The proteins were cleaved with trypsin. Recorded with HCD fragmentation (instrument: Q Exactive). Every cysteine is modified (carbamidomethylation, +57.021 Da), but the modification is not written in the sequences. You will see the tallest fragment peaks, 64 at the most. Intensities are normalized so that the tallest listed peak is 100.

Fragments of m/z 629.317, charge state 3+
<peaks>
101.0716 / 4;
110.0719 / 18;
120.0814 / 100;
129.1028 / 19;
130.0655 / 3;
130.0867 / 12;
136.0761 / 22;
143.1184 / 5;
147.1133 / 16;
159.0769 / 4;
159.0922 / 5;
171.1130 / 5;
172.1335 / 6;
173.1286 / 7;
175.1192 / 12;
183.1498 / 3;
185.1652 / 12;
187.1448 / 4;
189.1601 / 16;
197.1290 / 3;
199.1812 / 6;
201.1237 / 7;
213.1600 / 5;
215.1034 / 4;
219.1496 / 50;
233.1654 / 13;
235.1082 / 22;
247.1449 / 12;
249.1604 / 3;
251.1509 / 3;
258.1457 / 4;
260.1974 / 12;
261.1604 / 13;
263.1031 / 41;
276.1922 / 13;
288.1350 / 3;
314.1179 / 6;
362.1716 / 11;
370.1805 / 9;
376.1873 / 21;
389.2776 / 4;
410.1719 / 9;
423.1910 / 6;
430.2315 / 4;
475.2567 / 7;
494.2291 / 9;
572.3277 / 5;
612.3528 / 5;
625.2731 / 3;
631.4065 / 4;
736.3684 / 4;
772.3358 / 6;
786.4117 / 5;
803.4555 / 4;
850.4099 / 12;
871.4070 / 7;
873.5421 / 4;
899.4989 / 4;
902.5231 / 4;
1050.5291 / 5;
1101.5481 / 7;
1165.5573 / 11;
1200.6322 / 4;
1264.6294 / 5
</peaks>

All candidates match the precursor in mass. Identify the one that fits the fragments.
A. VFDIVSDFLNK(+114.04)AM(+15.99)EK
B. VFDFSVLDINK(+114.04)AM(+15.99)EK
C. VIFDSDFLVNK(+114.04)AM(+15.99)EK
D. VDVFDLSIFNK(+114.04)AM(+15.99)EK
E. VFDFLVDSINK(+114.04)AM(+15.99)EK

The peptide is VFDFLVDSINK(+114.04)AM(+15.99)EK (E).

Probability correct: 0.98
Peak assignments: y1 147.1133, y3 423.1910, y4 494.2291, y5 736.3684, y6 850.4099, y8 1050.5291, y9 1165.5573, y10 1264.6294, b2 247.1449, b3 362.1716, y1-H2O 129.1028, y1-NH3 130.0867, y2-H2O 258.1457, y4-CH4SO 430.2315, y6-CH4SO 786.4117, y7-CH4SO 899.4989, y10-CH4SO 1200.6322, a2 219.1496, int. DFL 376.1873, int. FDF 410.1719, int. DFLV 475.2567, Imm-F 120.0814